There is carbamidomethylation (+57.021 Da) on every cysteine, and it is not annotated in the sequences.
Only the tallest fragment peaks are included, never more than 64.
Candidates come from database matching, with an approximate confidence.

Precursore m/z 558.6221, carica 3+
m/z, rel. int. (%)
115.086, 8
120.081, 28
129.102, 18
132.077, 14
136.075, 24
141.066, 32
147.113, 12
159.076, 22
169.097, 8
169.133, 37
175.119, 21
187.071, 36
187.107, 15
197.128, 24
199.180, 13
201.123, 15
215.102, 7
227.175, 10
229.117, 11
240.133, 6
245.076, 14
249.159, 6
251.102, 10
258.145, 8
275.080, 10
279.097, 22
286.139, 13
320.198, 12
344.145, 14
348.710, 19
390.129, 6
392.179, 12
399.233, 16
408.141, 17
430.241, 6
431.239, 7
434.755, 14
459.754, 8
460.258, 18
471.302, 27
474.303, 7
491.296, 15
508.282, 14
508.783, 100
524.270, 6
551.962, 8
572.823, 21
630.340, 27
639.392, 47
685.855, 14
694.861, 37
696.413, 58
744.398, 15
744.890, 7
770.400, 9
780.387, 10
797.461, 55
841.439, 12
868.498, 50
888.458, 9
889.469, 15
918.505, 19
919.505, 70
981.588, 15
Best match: ADVEDYLATGPAPAKR
P(correct): 0.99
Modified residues: none
Monoisotopic mass: 1672.8420 Da
Precursor mass error: +1.4 ppm
Share of listed intensity explained: 58%
Backbone bonds with an ion: 11 of 15
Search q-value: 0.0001
Measured neutral mass: 1672.844 Da
Order taken from the database: A1-D2, P11-A12, P13-K15
Assigned peaks: 175.119 [y1] | 471.302 [y4] | 639.392 [y6] | 320.198 [y6^2] | 696.413 [y7] | 348.710 [y7^2] | 797.461 [y8] | 399.233 [y8^2] | 868.498 [y9] | 434.755 [y9^2] | 981.588 [y10] | 491.296 [y10^2] | 572.823 [y11^2] | 630.340 [y12^2] | 694.861 [y13^2] | 744.398 [y14^2] | 187.071 [b2] | 286.139 [b3] | 685.855 [y13-H2O^2] | 159.076 [a2] | 258.145 [a3] | 169.097 [int(PA)] | 187.107 [int(DV-CO)] | 201.123 [int(VE-CO)] | 215.102 [int(DV)] | 229.117 [int(VE)] | 240.133 [int(APA)] | 245.076 [int(ED)] | 251.102 [int(DY-CO)] | 279.097 [int(DY)] | 344.145 [int(DVE)] | 390.129 [int(EDY-H2O)] | 392.179 [int(DYL)] | 408.141 [int(EDY)] | 136.075 [Y immonium]

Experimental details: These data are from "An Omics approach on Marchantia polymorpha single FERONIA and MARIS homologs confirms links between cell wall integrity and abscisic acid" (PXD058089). Species: Marchantia polymorpha. Recorded for this sample: run type: fraction series; material: thallus with rhizoids; pooled conditions: Tak-1, Tak-2, Mpfer-1, Mpmri-1; extract: strong cation exchange fractionation; fraction: SCX fraction 6. Proteins were subjected to digestion with trypsin. Instrument = Q Exactive Plus; fragmentation = HCD.